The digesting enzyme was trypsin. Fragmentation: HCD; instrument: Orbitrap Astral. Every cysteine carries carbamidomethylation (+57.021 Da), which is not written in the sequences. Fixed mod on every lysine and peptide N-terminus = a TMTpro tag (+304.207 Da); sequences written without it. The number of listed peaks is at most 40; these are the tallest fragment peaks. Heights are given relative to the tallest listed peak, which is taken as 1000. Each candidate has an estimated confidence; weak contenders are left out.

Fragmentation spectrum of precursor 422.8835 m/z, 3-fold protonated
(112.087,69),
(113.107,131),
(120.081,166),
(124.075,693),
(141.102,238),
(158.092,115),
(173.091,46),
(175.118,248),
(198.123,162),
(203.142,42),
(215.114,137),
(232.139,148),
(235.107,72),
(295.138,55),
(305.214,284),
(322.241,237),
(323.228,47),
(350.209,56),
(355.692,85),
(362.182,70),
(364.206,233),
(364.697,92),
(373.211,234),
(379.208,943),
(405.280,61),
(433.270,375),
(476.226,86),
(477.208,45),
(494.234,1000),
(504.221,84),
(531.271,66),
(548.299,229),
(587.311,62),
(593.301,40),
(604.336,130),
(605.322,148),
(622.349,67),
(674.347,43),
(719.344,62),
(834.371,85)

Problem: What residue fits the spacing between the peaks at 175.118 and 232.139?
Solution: The residue matching the gap of 57.021 is glycine (G), residue mass 57.021.

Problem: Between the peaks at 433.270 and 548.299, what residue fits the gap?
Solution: The interval measures 115.029 and matches aspartate (D), residue mass 115.027.

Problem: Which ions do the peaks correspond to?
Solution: y1 175.118, y2 232.139, y3 379.208, y4 494.234, y5 593.301, y7 719.344, y8 834.371, b1 433.270, b2 548.299, b3 605.322, b4 674.347, y1-NH3 158.092, y2-NH3 215.114, y3-NH3 362.182, y4-H2O 476.226, y4-NH3 477.208, b2-NH3 531.271, b3-H2O 587.311, a1 405.280, imm R-NH3 112.087, imm F 120.081, tag ion 305.214

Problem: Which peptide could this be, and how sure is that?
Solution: QDGS[Dehydrated]VDFGR, 90%